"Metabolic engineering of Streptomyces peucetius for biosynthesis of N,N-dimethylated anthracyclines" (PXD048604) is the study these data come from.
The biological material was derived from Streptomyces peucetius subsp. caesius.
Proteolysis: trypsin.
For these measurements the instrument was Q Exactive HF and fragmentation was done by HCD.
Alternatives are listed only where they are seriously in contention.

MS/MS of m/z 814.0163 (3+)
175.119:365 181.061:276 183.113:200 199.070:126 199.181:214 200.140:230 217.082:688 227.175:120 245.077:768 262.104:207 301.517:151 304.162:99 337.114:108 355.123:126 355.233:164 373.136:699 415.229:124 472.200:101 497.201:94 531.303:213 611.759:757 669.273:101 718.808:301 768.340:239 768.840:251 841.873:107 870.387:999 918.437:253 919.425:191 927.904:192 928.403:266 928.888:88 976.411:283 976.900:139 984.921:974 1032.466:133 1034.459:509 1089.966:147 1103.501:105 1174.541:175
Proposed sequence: DEQVNDGFVVDTENC(+57.02)EERER
How sure: 0.99
Also possible: -
PTMs: carbamidomethylation on C15 | Molecular formula: C97H150N30O42S | Share of listed intensity explained: 72% | Bond coverage: 12 of 19 | From protein: Peptide deformylase (def, A0ABY6IDN8) | Organism: Streptomyces peucetius | Termini: one end was not made by the enzyme | Order taken from the database: D1-E2, T12-R18
Fragment annotation:
ion	m/z
y14++	870.387
y16++	984.921
b2	245.077
y9++	611.759
b3	373.136
a2	217.082
y17++	1034.459
y1	175.119
y11++	718.808
y16-NH3++	976.411
y15++ 13C	928.403
y12++ 13C	768.840
y12++	768.340
y15++	927.904
y18-NH3++	1089.966
b3-H2O	355.123
y13++	841.873
b10	1103.501
y10++	669.273
b4	472.200
y2	304.162